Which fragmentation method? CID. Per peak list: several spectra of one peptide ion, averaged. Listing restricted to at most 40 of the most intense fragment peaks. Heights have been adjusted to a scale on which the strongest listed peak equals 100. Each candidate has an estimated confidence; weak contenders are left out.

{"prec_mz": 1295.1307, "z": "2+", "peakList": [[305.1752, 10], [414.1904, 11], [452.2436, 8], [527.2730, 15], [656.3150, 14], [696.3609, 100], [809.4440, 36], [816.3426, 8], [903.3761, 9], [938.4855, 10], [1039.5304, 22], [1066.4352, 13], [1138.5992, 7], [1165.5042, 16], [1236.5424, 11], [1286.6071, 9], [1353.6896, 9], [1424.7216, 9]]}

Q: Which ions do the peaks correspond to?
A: 305.18 is y_3 +ASK, 452.24 is y_4 +F, 696.36 is y_6 +PF, 809.44 is y_7 +L, 938.49 is y_8 +E, 1039.53 is y_9 +T, 1138.60 is y_10 +V, 1353.69 is y_12 +SQ, 1424.72 is y_13 +A, 414.19 is b_5, 527.27 is b_6 +I, 656.32 is b_7 +E, 816.34 is b_8 +C[Carbamidomethyl], 903.38 is b_9 +S, 1066.44 is b_10 +Y, 1165.50 is b_11 +V, 1236.54 is b_12 +A, 1286.61 is p-NH3++

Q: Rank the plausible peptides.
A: GDAGIIEC[Carbamidomethyl]SYVASQVTELPFFASK (99%)

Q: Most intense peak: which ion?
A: The ion y_6 gives the peak at m/z 696.3609; it corresponds to the last 6 residues (PFFASK), charge 1+.